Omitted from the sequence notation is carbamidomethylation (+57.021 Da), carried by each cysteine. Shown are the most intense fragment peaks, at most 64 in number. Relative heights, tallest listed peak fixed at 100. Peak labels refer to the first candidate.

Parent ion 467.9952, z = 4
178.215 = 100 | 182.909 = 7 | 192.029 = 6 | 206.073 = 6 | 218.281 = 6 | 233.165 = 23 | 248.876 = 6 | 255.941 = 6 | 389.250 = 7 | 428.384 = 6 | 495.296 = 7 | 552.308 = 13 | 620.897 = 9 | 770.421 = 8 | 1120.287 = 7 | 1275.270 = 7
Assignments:
mz,ion
233.165,a2
389.250,y2
552.308,y3
770.421,y5
Sequence: FIYGKDVFEAFYK(gg)K
Est. probability: 55%

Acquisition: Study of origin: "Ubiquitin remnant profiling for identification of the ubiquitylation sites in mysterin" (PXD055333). Sample species: Homo sapiens. The study maps ubiquitylation sites in the ubiquitin ligase mysterin by ubiquitin remnant (K-ε-GG) profiling. HEK293T cells transiently expressed FLAG-tagged wild-type mysterin or its RING finger, RZ finger, ATPase, or combined mutants, or an empty mock control, each in duplicate. The sample: strain: HEK293T; material: cells; extract: K-ε-GG ubiquitin remnant peptide enrichment. Digestion was done with trypsin. Fragmentation by HCD; spectra measured on Orbitrap Fusion Lumos.